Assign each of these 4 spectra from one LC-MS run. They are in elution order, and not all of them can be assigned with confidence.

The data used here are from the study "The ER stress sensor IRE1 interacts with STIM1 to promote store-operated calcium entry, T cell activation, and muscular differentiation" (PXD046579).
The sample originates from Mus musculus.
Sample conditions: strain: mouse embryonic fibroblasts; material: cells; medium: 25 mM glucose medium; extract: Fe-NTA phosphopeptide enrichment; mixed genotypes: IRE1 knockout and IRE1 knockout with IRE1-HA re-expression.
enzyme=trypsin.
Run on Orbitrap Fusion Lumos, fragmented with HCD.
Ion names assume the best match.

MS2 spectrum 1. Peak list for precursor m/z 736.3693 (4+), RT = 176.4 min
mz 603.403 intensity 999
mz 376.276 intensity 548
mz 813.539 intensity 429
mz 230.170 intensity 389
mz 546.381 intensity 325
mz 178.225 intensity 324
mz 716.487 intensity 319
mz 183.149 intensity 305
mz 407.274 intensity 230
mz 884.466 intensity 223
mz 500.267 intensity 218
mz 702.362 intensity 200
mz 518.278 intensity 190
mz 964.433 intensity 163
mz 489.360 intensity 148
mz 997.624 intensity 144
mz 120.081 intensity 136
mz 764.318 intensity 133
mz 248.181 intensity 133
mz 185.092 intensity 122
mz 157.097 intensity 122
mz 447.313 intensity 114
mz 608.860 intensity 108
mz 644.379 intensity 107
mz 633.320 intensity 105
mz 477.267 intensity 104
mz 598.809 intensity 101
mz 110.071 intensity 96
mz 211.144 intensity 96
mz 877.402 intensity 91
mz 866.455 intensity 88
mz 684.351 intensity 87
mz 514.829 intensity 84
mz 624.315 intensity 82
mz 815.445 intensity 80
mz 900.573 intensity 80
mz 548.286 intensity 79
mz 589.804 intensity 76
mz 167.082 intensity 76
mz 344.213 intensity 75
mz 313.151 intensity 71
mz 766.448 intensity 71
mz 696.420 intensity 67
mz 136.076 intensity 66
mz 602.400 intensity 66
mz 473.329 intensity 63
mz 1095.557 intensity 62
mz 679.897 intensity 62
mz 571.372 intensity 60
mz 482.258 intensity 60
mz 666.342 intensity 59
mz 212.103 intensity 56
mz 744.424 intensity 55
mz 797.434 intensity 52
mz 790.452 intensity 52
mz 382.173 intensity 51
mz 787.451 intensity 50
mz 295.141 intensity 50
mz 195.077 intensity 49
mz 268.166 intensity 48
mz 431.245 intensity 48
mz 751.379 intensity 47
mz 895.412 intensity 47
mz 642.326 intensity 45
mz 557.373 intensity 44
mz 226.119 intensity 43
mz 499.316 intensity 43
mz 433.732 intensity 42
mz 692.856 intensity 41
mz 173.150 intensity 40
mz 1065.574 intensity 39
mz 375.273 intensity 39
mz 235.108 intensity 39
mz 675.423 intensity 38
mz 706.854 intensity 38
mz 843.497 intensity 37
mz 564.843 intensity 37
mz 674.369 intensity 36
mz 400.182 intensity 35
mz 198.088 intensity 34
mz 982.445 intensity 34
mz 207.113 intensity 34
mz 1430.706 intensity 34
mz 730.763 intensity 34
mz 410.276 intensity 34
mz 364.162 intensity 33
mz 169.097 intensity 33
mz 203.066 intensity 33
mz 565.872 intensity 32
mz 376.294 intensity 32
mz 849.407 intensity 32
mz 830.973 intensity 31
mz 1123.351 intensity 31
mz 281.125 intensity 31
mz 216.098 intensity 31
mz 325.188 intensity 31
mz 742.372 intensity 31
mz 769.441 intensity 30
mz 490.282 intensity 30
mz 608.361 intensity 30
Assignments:
120.08,imm F
157.10,int. SP-CO
167.08,int. SP-H2O
183.15,int. PL-CO
185.09,int. SP
198.09,int. NT-H2O
203.07,int. SD
207.11,int. SF-CO
211.14,int. PL
212.10,int. PN
216.10,int. NT
230.17,cleaved tag
235.11,int. SF
268.17,int. PLG
295.14,int. PNT-H2O
313.15,int. PNT
325.19,int. PLGG
344.21,b1
376.28,y1
400.18,int. PNTS
407.27,y6(2+)
431.25,b2
489.36,y2
490.28,a3
499.32,y8(2+)
500.27,b3-H2O
518.28,b3
546.38,y3
603.40,y4
674.37,a5
684.35,b5-H2O
702.36,b5
716.49,y5
787.45,a6
797.43,b6-H2O
813.54,y6
815.45,b6
866.46,y16-H2O(2+)
884.47,b7-H3PO4
900.57,y7
964.43,b7-H2O
982.45,b7
997.62,y8
1095.56,b9-H3PO4
1430.71,b12-H3PO4
Interpretation: [TMT6plex]-NSSPSIS[Phospho]PNTSFASDGSPSPLGGIK[TMT6plex]
Certainty: possible, 60%
Runners-up: [TMT6plex]-NSS[Phospho]PSISPNTSFASDGSPSPLGGIK[TMT6plex] (unlikely, 30%); [TMT6plex]-NSSPS[Phospho]ISPNTSFASDGSPSPLGGIK[TMT6plex] (unlikely, 5%)
Localization is not certain.
Neutral mass: 2941.448 Da

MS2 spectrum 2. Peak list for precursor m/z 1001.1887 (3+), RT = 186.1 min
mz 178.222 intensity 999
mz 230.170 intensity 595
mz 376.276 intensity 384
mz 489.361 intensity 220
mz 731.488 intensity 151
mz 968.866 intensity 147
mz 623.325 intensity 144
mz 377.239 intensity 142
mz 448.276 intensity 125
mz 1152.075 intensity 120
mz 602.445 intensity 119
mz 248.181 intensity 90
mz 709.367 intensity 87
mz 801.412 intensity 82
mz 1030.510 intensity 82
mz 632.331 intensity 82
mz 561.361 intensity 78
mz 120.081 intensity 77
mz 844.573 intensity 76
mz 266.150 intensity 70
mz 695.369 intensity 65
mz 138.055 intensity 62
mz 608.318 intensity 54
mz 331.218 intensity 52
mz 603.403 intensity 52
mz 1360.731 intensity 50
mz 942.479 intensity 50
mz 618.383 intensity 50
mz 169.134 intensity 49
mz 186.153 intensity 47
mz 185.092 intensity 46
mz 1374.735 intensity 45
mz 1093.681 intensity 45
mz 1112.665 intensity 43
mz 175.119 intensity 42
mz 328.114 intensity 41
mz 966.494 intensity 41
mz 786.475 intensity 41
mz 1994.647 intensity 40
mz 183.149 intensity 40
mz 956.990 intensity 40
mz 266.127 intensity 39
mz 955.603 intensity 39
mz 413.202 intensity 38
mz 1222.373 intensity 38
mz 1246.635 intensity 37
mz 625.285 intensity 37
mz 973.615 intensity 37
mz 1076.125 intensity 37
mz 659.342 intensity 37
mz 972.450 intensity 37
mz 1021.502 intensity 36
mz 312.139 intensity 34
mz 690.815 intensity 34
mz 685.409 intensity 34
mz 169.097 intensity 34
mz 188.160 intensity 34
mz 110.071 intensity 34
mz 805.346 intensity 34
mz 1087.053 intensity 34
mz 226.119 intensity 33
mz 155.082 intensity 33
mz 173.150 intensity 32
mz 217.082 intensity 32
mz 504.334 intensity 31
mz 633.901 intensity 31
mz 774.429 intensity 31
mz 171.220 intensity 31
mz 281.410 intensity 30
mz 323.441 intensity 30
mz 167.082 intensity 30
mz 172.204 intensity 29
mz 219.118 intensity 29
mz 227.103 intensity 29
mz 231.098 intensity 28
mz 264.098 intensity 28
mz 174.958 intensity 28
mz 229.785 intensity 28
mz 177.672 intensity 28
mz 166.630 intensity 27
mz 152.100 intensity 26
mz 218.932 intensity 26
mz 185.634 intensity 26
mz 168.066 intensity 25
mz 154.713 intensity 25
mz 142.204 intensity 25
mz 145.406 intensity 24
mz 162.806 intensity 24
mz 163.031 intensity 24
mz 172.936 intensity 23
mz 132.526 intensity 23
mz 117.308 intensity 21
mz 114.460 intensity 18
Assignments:
120.08,imm F
230.17,cleaved tag
376.28,y1
377.24,b1
413.20,int. PSVE
448.28,b2
489.36,y2
561.36,b3
602.45,y3
618.38,b4
623.33,b10-H2O(2+)
632.33,b10(2+)
709.37,b12-H3PO4(2+)
731.49,y4
774.43,b6-H2O
801.41,b14-H3PO4(2+)
844.57,y5
955.60,y6-H2O
973.62,y6
1030.51,b18-H3PO4(2+)
1087.05,b19-H3PO4(2+)
1246.64,b10-NH3
Interpretation: [TMT6plex]-FALGSSREADT[Phospho]APSVETEIEILK[TMT6plex]
Certainty: possible, 45%
Runners-up: [TMT6plex]-FALGSS[Phospho]READTAPSVETEIEILK[TMT6plex] (unlikely, 20%); [TMT6plex]-FALGS[Phospho]SREADTAPSVETEIEILK[TMT6plex] (unlikely, 20%); [TMT6plex]-FALGSSREADTAPS[Phospho]VETEIEILK[TMT6plex] (unlikely, 10%)
Localization is not certain.
Neutral mass: 3000.544 Da

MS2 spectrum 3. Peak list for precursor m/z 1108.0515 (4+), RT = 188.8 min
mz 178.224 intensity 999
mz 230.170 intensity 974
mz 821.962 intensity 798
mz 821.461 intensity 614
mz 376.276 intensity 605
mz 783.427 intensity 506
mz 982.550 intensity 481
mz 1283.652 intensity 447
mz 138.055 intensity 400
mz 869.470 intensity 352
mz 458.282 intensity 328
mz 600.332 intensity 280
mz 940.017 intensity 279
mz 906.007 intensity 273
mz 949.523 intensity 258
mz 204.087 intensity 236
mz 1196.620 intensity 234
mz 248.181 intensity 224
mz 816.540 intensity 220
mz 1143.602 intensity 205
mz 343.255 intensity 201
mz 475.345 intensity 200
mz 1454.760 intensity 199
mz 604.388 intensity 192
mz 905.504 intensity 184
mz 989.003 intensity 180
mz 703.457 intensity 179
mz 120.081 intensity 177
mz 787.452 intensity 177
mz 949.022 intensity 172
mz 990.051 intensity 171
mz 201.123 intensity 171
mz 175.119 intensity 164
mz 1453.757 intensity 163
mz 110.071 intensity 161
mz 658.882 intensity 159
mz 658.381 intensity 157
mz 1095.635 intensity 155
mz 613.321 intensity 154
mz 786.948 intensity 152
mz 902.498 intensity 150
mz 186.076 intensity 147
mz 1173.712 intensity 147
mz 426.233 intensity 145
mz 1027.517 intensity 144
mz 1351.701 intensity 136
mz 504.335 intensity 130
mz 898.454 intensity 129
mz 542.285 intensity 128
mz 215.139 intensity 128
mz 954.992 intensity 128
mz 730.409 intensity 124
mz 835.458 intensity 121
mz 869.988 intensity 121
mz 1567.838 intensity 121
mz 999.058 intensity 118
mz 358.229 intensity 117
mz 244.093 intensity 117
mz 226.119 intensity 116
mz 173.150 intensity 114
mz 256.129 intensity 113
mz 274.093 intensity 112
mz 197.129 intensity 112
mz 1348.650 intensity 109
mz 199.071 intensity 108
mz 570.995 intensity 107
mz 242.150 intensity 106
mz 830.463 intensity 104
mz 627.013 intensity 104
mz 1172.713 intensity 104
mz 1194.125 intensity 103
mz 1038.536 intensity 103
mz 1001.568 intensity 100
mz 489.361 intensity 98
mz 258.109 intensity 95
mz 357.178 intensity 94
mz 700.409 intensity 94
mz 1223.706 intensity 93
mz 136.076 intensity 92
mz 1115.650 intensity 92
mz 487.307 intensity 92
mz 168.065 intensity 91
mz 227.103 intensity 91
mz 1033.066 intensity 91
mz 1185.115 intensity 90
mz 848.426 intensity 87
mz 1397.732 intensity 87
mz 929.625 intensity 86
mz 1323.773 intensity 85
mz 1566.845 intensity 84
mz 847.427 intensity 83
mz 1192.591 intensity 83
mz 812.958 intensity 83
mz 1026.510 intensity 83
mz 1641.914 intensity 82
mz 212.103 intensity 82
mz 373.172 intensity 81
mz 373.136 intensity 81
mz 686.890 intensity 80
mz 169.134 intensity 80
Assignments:
110.07,imm H
120.08,imm F
175.12,y1
230.17,cleaved tag
343.26,b1
458.28,b2
542.29,y4-CH4SO
613.32,y5-CH4SO
658.38,b7(2+)
658.88,b7(2+) 13C
686.89,b8(2+)
700.41,b4
730.41,b9(2+)
783.43,y7-CH4SO
786.95,b10(2+)
787.45,b10(2+) 13C
821.46,b11-H3PO4(2+)
821.96,b11-H3PO4(2+) 13C
847.43,y7
848.43,y7 13C
869.99,b12-H3PO4(2+)
898.45,y8-CH4SO
905.50,b13-H3PO4(2+)
906.01,b13-H3PO4(2+) 13C
949.02,b14-H3PO4(2+)
949.52,b14-H3PO4(2+) 13C
989.00,b14-H2O(2+)
1026.51,y9-CH4SO
1038.54,b15-H2O(2+)
1196.62,y11-CH4SO
1283.65,y12-CH4SO
1453.76,y14-CH4SO
1454.76,y14-CH4SO 13C
1566.85,y15-CH4SO
1567.84,y15-CH4SO 13C
1641.91,b11-H3PO4
Interpretation: [TMT6plex]-LDLEEK[TMT6plex]EGSLS[Phospho]PASVSSDTLSDLGISGLQDGLAFHM[Oxidation]R
Certainty: probable, 90%
Chemical formula: C181[13C]8H309N46[15N]2O69PS
Neutral mass: 4428.177 Da

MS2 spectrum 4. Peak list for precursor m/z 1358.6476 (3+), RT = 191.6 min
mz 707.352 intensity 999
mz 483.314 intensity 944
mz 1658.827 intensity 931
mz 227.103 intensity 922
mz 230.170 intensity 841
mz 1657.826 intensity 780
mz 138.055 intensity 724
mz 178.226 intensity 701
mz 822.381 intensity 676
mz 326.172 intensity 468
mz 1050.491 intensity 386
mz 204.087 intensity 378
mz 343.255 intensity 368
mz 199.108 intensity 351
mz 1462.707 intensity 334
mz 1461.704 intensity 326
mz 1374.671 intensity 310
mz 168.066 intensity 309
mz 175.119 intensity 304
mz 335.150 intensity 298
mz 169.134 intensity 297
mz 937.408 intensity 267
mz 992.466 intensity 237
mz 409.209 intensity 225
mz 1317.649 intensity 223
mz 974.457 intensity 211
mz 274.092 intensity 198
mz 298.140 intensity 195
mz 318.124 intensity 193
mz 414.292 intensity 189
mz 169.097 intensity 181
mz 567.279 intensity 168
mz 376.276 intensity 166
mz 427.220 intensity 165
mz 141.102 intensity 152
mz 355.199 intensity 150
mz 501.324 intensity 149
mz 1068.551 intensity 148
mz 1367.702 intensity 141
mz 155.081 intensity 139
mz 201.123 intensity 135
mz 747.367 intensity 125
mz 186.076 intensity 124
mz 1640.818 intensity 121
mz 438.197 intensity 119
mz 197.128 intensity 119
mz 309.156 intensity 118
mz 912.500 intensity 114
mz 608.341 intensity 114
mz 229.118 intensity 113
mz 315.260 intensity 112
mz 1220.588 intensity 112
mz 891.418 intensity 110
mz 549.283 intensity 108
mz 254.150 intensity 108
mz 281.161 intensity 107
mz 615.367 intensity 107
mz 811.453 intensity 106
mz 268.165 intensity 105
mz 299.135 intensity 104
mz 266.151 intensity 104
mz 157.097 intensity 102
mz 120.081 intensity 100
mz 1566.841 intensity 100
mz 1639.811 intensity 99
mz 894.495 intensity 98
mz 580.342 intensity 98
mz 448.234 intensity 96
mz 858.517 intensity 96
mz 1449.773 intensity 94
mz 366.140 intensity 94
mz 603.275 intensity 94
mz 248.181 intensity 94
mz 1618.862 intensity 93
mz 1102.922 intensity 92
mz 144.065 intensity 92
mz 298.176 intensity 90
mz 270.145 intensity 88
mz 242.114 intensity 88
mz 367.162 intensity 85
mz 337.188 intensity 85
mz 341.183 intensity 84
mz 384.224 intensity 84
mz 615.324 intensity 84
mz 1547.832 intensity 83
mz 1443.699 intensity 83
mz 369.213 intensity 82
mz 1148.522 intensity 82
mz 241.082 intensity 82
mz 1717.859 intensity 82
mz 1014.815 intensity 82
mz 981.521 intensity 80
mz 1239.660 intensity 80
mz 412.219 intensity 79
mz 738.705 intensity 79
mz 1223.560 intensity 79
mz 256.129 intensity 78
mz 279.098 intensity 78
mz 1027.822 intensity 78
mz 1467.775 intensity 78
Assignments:
175.12,y1
230.17,cleaved tag
242.11,int. PSG
256.13,int. SAP
268.17,int. VAP
298.14,int. APE
299.14,int. SGPG
315.26,a1
318.12,y2-NH3
326.17,int. PEV
335.15,y2
341.18,int. PVSG
343.26,b1
355.20,int. SAPV
414.29,b2
427.22,int. PEVT
448.23,y3
483.31,b3-H3PO4
549.28,y4
707.35,y6
747.37,b5-H2O
811.45,b7-H3PO4
891.42,b7-H2O
912.50,b8-H3PO4
937.41,y8
992.47,b8-H2O
1050.49,y9
1220.59,y11
1223.56,b11-H3PO4
1317.65,y12
1374.67,y13
1443.70,y14-H2O
1461.70,y14
1462.71,y14 13C
1639.81,y16-H2O
1640.82,y16-H2O 13C
1657.83,y16
1658.83,y16 13C
Interpretation: [TMT6plex]-LAS[Phospho]PSGSTSS[Phospho]GLEVVAPEVTSAPVSGPGILDDSATIC[Carbamidomethyl]R
Certainty: unlikely, 35%
Runners-up: [TMT6plex]-LAS[Phospho]PSGSTS[Phospho]SGLEVVAPEVTSAPVSGPGILDDSATIC[Carbamidomethyl]R (unlikely, 25%); [TMT6plex]-LASPS[Phospho]GSTSS[Phospho]GLEVVAPEVTSAPVSGPGILDDSATIC[Carbamidomethyl]R (unlikely, 10%); [TMT6plex]-LASPS[Phospho]GSTS[Phospho]SGLEVVAPEVTSAPVSGPGILDDSATIC[Carbamidomethyl]R (unlikely, 10%)
Localization is not certain.
Neutral mass: 4072.921 Da